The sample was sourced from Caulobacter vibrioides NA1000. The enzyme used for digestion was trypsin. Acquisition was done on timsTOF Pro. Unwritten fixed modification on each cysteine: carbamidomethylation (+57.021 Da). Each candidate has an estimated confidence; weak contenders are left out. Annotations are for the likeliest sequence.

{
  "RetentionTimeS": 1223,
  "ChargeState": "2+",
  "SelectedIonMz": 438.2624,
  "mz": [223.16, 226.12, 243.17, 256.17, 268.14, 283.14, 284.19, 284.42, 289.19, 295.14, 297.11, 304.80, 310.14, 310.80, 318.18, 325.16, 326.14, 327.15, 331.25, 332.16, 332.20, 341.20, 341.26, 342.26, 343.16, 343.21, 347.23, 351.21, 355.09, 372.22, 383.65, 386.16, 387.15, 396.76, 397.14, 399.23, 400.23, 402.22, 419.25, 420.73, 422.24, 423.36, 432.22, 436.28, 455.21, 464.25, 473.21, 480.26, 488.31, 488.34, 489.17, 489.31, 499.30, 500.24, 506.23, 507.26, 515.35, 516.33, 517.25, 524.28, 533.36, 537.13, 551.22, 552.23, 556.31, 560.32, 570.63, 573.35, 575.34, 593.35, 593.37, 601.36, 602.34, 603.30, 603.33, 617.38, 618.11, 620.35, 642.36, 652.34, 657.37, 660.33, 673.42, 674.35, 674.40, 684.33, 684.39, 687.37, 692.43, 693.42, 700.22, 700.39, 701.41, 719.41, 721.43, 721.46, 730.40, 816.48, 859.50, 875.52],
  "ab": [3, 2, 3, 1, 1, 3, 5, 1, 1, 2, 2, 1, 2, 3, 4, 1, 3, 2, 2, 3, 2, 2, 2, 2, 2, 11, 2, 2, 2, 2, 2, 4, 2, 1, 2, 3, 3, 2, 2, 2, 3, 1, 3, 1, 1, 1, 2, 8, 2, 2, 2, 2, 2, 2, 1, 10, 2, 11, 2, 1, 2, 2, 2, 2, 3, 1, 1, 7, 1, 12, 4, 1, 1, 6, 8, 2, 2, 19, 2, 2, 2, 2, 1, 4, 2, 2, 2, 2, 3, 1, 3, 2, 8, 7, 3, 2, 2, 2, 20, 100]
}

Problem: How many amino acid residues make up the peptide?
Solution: Its length is 7 residues.

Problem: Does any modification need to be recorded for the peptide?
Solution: No, there is none to report.

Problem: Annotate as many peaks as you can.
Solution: 507.26: y4, 620.35: y5 +L, 719.41: y6 +V, 256.17: b2 +RV, 516.33: b4 +LF, 573.35: b5 +G, 701.41: b6 +Q, 351.21: b6++, 603.33: y5-NH3, 499.30: b4-NH3, 556.31: b5-NH3, 684.39: b6-NH3, 341.26: a3, 875.52: parent

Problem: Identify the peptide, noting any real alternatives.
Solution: RVLFGQR
Confidence: 95%
Competing matches: -

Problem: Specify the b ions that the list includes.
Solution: b2, b4, b5 and b6.

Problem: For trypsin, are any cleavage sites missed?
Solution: 1, after R1.

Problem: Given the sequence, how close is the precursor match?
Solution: With a calculated m/z of 438.2641, the error comes to -4.0 ppm.

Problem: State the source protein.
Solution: Glutathione S-transferase (CCNA_02516, A0A0H3CAQ4), residues 233 to 239.